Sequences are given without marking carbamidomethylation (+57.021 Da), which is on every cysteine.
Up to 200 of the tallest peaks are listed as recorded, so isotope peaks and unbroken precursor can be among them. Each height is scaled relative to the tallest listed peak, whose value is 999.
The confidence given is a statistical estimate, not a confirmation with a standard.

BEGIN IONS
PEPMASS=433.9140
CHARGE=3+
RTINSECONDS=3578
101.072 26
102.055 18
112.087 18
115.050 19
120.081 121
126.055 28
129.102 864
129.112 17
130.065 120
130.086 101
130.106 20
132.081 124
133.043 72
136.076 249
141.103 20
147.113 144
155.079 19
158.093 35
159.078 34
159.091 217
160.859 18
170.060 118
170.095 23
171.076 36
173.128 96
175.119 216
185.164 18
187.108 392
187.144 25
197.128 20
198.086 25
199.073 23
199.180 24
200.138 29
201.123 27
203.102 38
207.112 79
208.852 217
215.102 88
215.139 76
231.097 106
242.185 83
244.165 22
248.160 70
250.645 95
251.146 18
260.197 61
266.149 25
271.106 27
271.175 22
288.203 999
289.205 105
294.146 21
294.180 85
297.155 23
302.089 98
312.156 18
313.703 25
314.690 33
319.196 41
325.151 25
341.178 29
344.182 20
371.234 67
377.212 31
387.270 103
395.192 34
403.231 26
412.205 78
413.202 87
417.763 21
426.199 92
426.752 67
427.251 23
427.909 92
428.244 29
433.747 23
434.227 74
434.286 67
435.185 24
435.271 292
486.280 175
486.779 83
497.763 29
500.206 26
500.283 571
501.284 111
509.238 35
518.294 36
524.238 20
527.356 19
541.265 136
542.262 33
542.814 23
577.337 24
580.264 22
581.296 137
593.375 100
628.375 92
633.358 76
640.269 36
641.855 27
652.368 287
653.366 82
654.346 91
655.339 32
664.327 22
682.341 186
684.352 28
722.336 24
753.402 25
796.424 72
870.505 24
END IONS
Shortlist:
1) QSLTELKPDLR [0.99]
PTMs: none; Chemical formula: C56H98N16O19; Calculated mass: 1298.7194 Da; Precursor error: +0.6 ppm; Intensity explained: 35%; Protein: Ribonuclease P protein component (rnpA, A0A3S6QRW3); Neutral mass: 1298.720 Da
Peak assignments:
m/z 288.20: y2
m/z 500.28: y4
m/z 175.12: y1
m/z 486.28: y8^2
m/z 541.27: b5-H2O
m/z 501.28: y4+i
m/z 289.21: y2+i
m/z 250.65: y4^2
m/z 628.38: y5
m/z 427.91: precursor-H2O^3
m/z 654.35: b6-H2O
m/z 413.20: b4-NH3
m/z 486.78: y8^2+i
m/z 426.75: y7-H2O^2
m/z 371.23: y6^2
m/z 158.09: y1-NH3
m/z 314.69: y5^2
m/z 428.24: precursor-H2O^3+i
m/z 497.76: b9-H2O^2
m/z 101.07: a1
m/z 403.23: y3
m/z 198.09: b2-H2O
m/z 577.34: y10-H2O^2
m/z 870.51: y7
m/z 427.25: y7-H2O^2+i
m/z 199.07: b2-NH3
m/z 271.18: y2-NH3
m/z 344.18: int LTE
m/z 251.15: y4^2+i
m/z 112.09: Imm-R-NH3
m/z 102.06: Imm-E
m/z 312.16: b3-NH3
m/z 129.11: Imm-R
Probable second peptide in the scan: WTFDATK (2+, m/z 434.71): y1 147.11, y2 248.16, y3 319.20, y4 434.23, y5 581.30, y6 682.34

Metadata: Experimental condition: organism: Liquorilactobacillus hordei; strain: TMW 1.1822; material: whole culture cells; treatment: none (single culture); time: 10 hour; medium: water kefir medium. Proteolysis: trypsin. The measurements used Q Exactive HF as the mass spectrometer and HCD for fragmentation.